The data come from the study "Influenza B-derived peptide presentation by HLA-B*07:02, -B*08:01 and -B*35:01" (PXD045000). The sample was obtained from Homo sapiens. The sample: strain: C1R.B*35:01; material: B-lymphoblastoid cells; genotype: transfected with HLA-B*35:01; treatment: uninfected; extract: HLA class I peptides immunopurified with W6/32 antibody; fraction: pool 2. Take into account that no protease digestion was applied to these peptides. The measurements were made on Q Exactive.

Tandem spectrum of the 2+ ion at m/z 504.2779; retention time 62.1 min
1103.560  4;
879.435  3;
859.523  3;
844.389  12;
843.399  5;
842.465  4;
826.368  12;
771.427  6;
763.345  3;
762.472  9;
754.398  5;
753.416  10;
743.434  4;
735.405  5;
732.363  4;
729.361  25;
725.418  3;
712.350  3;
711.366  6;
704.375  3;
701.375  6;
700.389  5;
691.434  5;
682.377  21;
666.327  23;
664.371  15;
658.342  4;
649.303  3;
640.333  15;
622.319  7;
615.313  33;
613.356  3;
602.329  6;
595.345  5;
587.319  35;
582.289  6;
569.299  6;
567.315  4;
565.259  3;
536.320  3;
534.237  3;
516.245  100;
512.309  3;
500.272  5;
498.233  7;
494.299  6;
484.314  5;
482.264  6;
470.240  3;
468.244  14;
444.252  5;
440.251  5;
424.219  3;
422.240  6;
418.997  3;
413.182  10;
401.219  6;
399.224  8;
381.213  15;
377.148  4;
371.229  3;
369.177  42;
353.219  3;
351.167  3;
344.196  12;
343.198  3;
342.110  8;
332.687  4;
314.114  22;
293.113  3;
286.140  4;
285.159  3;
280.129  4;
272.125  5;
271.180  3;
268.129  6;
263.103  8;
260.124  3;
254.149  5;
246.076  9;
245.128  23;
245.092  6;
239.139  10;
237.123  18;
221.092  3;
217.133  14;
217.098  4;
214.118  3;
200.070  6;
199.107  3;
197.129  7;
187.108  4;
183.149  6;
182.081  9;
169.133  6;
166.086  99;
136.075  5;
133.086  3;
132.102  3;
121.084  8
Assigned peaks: 166.086 = y1, 682.377 = b7-18, 237.123 = y2, 381.213 = b4-18, 753.416 = b8-18, 399.224 = b4, 771.427 = b8, 183.149 = a2, 494.299 = b5-18, 268.129 = int PTS-18, 700.389 = b7, 500.272 = int PTSIT, 595.345 = b6-18, 484.314 = a5, 743.434 = a8, 842.465 = b9, 286.140 = int PTS, 512.309 = b5, 613.356 = b6, 260.124 = int TSA, 371.229 = a4
Top candidate: LPTSITSAAF, 99%
Modifications: none; Formula: C46H74N10O15; Bonds covered: 6 of 9; Observed mass: 1006.541 Da; Order not fixed by the main ion series: L1-S4